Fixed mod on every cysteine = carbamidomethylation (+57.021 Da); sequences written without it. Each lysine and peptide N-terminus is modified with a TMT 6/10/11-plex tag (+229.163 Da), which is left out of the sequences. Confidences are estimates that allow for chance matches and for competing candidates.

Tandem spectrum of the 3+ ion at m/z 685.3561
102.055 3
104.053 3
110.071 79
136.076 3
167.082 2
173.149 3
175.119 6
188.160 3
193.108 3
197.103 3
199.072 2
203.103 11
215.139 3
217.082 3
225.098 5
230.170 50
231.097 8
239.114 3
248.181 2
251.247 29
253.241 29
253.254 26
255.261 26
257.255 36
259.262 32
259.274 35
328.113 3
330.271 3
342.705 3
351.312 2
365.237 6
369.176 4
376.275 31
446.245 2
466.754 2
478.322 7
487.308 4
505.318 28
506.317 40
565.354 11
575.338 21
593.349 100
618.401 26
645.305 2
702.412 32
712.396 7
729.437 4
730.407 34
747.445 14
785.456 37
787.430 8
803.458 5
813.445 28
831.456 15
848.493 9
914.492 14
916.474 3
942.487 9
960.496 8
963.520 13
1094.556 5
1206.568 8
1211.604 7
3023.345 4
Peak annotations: 593.349 b3; 110.071 immonium H; 230.170 tag ion; 506.317 b2; 730.407 b4; 702.412 a4; 376.275 y1; 813.445 b5-H2O; 505.318 y2; 618.401 y3; 575.338 b3-H2O; 831.456 b5; 747.445 y4; 963.520 y6; 565.354 a3; 203.103 internal TE-CO; 848.493 y5; 942.487 b6-H2O; 231.097 internal TE; 1206.568 b8; 960.496 b6; 712.396 b4-H2O; 478.322 a2; 365.237 a1; 803.458 a5; 1094.556 y7; 225.098 internal SH; 729.437 y4-H2O; 487.308 y2-H2O; 102.055 immonium E; 197.103 internal SH-CO; 136.076 immonium Y; 239.114 internal HT; 104.053 immonium M; 217.082 internal DT; 199.072 internal DT-H2O; 645.305 b9-H2O++
Top candidate: YLSHTEMDTELEK, 0.99
Bonds covered: 11 of 12
Neutral mass: 2053.046 Da
Residues the ladder does not order: Y1-L2

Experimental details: Sample: Mytilus galloprovincialis. Sample conditions: material: oocytes; multiplexed conditions: seawater control, DMSO 1.5 M, ethylene glycol 1.5 M, each cryoprotectant with flash freezing or monitored slow freezing; fraction: 3. Digestion of the proteins employed trypsin. The measurements were made on LTQ Orbitrap Elite.